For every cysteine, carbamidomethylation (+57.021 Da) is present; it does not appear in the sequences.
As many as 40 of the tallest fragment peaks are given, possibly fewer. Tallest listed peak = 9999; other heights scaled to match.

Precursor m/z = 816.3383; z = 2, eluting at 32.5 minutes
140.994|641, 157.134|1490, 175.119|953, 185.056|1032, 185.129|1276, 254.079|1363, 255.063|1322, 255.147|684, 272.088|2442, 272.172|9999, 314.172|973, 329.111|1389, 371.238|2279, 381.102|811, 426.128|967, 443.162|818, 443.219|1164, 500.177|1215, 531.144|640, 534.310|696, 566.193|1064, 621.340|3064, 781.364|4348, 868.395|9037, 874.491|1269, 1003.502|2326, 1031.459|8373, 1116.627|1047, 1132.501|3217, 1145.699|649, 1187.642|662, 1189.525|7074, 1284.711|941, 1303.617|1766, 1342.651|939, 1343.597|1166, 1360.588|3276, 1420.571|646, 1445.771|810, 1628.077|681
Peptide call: (ac)-DNGNGTYSCSYVPR - 99%
PTMs: acetylation on the N-terminus; Formula: C67H98N20O26S; Monoisotopic mass: 1630.6682 Da; Precursor mass error: -3.8 ppm; Organism: Homo sapiens
Assignments:
140.994|641 "?", 157.134|1490 "?", 175.119|953 "y1", 185.056|1032 "?", 185.129|1276 "?", 254.079|1363 "b2-H2O", 255.063|1322 "b2-NH3", 255.147|684 "y2-NH3", 272.088|2442 "b2", 272.172|9999 "y2", 314.172|973 "?", 329.111|1389 "b3", 371.238|2279 "y3", 381.102|811 "?", 426.128|967 "b4-NH3", 443.162|818 "?", 443.219|1164 "?", 500.177|1215 "b5", 531.144|640 "?", 534.310|696 "y4", 566.193|1064 "?", 621.340|3064 "y5", 781.364|4348 "y6", 868.395|9037 "y7", 874.491|1269 "?", 1003.502|2326 "?", 1031.459|8373 "y8", 1116.627|1047 "?", 1132.501|3217 "y9", 1145.699|649 "?", 1187.642|662 "?", 1189.525|7074 "y10", 1284.711|941 "?", 1303.617|1766 "?", 1342.651|939 "?", 1343.597|1166 "?", 1360.588|3276 "y12", 1420.571|646 "?", 1445.771|810 "?", 1628.077|681 "?"

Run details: Sample source (organism): Homo sapiens. Enzyme used for proteolysis: trypsin. Fragmentation: HCD.